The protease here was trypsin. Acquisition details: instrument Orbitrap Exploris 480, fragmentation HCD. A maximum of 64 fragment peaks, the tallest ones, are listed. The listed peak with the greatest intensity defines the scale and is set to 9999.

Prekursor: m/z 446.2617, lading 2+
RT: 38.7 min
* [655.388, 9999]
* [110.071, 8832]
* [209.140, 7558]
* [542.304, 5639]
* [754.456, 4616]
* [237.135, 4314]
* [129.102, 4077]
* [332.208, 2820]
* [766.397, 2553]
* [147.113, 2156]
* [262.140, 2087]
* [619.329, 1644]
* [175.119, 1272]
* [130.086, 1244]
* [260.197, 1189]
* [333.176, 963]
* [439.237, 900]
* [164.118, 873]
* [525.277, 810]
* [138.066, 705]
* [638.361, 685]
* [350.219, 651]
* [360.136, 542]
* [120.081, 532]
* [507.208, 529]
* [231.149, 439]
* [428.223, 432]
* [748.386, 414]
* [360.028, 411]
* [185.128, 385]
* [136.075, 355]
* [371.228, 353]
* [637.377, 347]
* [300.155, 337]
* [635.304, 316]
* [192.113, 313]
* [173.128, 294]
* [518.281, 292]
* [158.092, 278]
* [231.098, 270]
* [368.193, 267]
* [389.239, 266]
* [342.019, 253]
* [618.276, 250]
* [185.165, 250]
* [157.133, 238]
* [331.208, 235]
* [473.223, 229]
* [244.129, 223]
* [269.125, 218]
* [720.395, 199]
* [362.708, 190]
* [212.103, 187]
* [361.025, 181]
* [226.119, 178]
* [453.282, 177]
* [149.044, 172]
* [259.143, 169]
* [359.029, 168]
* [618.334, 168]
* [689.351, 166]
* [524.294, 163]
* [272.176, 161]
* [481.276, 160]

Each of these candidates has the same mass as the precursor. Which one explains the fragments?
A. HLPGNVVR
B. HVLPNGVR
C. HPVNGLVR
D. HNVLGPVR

The answer is B, HVLPNGVR.

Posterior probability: 0.99
Marked peaks: 175.119 -> y1 +R | 331.208 -> y3 +GV | 542.304 -> y5 +PN | 655.388 -> y6 +L | 754.456 -> y7 +V | 237.135 -> b2 +HV | 350.219 -> b3 +L | 618.334 -> b6 +PNG | 158.092 -> y1-NH3 | 428.223 -> y4-NH3 | 525.277 -> y5-NH3 | 638.361 -> y6-NH3 | 332.208 -> b3-H2O | 209.140 -> a2 | 212.103 -> int PN | 269.125 -> int PNG | 368.193 -> int PNGV | 110.071 -> Imm-H